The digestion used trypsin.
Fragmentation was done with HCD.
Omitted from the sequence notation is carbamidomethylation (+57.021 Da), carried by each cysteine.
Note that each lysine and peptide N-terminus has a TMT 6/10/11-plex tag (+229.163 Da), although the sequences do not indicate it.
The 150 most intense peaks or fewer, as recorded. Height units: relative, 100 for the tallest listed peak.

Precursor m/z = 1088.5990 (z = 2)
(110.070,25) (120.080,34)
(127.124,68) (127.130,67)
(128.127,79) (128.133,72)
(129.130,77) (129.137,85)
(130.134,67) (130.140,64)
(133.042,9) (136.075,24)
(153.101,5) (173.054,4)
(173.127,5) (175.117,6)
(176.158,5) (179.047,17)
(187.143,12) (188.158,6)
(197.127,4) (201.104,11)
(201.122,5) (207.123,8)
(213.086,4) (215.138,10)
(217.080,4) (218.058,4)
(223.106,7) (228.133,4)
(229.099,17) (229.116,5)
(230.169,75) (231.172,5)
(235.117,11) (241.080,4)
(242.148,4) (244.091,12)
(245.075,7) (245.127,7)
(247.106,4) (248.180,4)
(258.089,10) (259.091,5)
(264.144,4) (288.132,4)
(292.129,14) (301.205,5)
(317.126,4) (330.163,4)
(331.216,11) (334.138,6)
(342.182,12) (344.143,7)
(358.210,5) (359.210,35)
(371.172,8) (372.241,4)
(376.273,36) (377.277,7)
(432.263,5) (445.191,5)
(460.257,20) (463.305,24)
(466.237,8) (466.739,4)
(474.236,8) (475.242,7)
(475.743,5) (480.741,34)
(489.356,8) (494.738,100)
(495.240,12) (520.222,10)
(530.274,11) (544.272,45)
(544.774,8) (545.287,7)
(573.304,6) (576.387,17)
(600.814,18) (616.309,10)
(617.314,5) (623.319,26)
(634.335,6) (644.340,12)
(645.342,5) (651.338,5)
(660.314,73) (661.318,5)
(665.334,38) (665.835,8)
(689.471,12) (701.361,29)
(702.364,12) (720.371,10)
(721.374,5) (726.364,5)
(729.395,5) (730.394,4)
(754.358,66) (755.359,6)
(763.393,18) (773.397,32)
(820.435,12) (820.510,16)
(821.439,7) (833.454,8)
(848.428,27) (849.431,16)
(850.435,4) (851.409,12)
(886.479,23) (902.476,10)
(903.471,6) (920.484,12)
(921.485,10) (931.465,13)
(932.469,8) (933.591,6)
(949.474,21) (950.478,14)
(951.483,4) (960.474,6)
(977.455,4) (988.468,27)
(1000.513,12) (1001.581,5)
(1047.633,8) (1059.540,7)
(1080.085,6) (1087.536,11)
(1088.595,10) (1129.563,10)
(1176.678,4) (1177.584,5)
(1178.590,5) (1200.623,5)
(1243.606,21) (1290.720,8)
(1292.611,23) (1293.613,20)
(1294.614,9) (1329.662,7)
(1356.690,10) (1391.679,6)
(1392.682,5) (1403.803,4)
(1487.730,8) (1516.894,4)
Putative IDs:
#1 EWDLLNENIMLLSK, probability 99%
Mods: only the fixed ones | Formula: C93[13C]8H164N20[15N]2O28S | Theoretical neutral mass: 2175.2015 Da | Error: -8.3 ppm | Bonds covered: 13 of 13 | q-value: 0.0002
Ion assignments:
  376.273 y1
  463.305 y2
  576.387 y3
  689.471 y4
  820.510 y5
  933.591 y6
  1047.633 y7
  1176.678 y8
  1290.720 y9
  1403.803 y10
  1516.894 y11
  359.210 b1
  545.287 b2
  660.314 b3
  773.397 b4
  886.479 b5
  1129.563 b7
  1243.606 b8
  1356.690 b9
  1487.730 b10
  331.216 a1
  1080.085 parent-NH3++
  1088.595 parent++
  230.169 tag ion
  127.124 reporter
  127.130 reporter
  128.127 reporter
  128.133 reporter
  129.130 reporter
  129.137 reporter
  130.134 reporter
  130.140 reporter
  231.172 tag ion isotope
  377.277 y1 isotope
  661.318 b3 isotope